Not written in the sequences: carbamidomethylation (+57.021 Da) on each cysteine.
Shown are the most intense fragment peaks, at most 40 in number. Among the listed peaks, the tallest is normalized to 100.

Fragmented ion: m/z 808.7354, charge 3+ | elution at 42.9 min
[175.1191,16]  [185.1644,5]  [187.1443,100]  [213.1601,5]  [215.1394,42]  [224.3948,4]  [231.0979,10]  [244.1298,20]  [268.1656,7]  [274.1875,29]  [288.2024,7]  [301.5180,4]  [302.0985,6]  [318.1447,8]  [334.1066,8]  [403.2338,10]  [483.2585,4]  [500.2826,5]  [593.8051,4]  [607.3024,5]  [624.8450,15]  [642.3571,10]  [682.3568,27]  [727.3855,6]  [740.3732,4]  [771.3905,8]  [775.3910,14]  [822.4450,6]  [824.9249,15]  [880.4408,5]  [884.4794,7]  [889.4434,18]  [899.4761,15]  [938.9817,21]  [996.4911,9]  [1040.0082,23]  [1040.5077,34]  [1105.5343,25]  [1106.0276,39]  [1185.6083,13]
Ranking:
#1 TLMSDVEVADDRHAIEAAPEVR: 99%
Monoisotopic mass: 2423.1751 Da | Precursor error: +3.8 ppm | Intensity explained: 78% | Backbone bonds with an ion: 15 of 21 | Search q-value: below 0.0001 | Precursor neutral mass: 2423.184 Da
Labelled peaks: 175.1191 y1 | 187.1443 a2 | 215.1394 b2 | 274.1875 y2 | 302.0985 internal ADD | 334.1066 internal MSD | 403.2338 y3 | 483.2585 y4-NH3 | 500.2826 y4 | 624.8450 y11^2 | 642.3571 y6 | 682.3568 y12^2 | 775.3910 y14^2 | 824.9249 y15^2 | 880.4408 y16-H2O^2 | 884.4794 y8 | 889.4434 y16^2 | 938.9817 y17^2 | 996.4911 y18^2 | 1040.0082 y19^2 | 1040.5077 y19^2 M+1 | 1105.5343 y20^2 | 1106.0276 y20^2 M+1

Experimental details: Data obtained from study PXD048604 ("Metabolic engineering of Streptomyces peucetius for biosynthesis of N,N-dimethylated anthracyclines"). Organism of origin: Streptomyces peucetius subsp. caesius. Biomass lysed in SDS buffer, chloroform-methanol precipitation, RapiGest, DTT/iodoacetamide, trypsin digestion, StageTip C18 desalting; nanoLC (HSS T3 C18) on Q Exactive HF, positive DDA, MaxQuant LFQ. Enzymatic digestion was performed using trypsin. Instrument used: Q Exactive HF. Fragmentation used: HCD.